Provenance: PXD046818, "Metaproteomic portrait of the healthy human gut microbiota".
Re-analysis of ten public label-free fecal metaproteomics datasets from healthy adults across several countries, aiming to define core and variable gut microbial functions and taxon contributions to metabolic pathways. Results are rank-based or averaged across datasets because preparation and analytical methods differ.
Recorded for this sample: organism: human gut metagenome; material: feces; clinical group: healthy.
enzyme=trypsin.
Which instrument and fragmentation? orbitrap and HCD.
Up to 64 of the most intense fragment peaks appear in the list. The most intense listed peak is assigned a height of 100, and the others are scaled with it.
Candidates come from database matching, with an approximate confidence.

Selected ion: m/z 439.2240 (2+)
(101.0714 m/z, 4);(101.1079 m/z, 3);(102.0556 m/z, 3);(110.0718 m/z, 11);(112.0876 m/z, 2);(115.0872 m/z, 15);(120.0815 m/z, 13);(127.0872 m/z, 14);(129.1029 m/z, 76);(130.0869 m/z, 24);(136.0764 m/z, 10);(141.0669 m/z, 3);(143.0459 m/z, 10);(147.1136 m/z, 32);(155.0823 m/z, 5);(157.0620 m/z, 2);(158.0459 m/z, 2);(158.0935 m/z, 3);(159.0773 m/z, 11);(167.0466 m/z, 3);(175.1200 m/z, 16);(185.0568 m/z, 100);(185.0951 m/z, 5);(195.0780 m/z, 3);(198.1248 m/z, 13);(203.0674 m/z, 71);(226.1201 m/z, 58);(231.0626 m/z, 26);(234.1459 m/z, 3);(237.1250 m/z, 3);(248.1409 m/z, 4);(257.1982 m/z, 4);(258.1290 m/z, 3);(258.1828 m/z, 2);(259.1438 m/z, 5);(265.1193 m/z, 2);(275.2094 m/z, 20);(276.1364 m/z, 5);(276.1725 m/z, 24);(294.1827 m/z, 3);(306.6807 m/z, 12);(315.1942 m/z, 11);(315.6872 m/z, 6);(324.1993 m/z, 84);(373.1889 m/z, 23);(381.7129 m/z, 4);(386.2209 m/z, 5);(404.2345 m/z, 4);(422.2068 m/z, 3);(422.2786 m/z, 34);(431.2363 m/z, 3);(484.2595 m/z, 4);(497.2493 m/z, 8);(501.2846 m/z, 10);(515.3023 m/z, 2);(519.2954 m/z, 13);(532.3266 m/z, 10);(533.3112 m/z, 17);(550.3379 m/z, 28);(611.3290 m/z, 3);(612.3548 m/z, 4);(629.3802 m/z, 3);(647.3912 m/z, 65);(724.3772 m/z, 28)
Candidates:
  DDPQFKK [99%]
Mods: none; Calculated mass: 876.4341 Da; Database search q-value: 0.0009; Observed mass: 876.433 Da
What each peak is: 101.0714 (immonium Q), 101.1079 (immonium K), 120.0815 (immonium F), 129.1029 (y1-H2O), 130.0869 (y1-NH3), 147.1136 (y1), 198.1248 (PQ-CO internal), 203.0674 (a2), 226.1201 (PQ internal), 231.0626 (b2), 248.1409 (QF-CO internal), 257.1982 (y2-H2O), 258.1828 (y2-NH3), 275.2094 (y2), 276.1364 (QF internal), 276.1725 (FK internal), 315.6872 (y5-NH3^2), 324.1993 (y5^2), 373.1889 (PQF internal), 381.7129 (y6^2), 404.2345 (QFK internal), 422.2786 (y3), 501.2846 (PQFK internal), 532.3266 (y4-H2O), 533.3112 (y4-NH3), 550.3379 (y4), 647.3912 (y5)